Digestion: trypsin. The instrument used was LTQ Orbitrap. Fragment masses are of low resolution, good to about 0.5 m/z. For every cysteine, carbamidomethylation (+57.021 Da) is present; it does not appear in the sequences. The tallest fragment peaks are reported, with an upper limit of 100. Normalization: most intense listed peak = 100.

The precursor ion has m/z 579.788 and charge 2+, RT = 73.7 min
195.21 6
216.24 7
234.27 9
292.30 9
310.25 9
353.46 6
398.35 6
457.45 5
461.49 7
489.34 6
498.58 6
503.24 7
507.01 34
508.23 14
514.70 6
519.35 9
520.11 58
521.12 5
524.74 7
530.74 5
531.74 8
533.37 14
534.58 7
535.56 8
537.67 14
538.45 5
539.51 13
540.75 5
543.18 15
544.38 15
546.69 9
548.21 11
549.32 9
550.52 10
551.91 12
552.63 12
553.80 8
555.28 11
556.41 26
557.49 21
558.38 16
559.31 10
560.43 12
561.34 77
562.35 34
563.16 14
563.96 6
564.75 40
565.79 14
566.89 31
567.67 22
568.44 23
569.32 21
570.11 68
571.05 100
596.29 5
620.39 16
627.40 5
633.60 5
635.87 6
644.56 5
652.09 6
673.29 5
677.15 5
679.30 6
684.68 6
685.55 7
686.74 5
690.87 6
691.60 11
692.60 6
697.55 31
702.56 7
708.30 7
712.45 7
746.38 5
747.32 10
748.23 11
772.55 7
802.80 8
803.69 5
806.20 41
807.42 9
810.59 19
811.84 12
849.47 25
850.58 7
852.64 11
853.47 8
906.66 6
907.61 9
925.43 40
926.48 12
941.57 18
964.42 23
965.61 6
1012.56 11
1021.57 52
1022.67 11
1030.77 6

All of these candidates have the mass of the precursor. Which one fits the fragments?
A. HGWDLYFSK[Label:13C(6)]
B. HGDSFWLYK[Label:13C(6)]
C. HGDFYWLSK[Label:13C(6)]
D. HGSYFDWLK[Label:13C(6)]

The peptide is HGDFYWLSK[Label:13C(6)] (C). Matched fragment ions of the b and y series: 6 for A, 7 for B, 12 for C and 5 for D.

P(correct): 0.99
Marked peaks: 195.21 b2 | 310.25 b3 | 539.51 y4 | 571.05 prec-H2O²⁺ | 620.39 b5 | 806.20 b6 | 849.47 y6 | 850.58 y6+i | 964.42 y7 | 965.61 y7+i | 1021.57 y8 | 1022.67 y8+i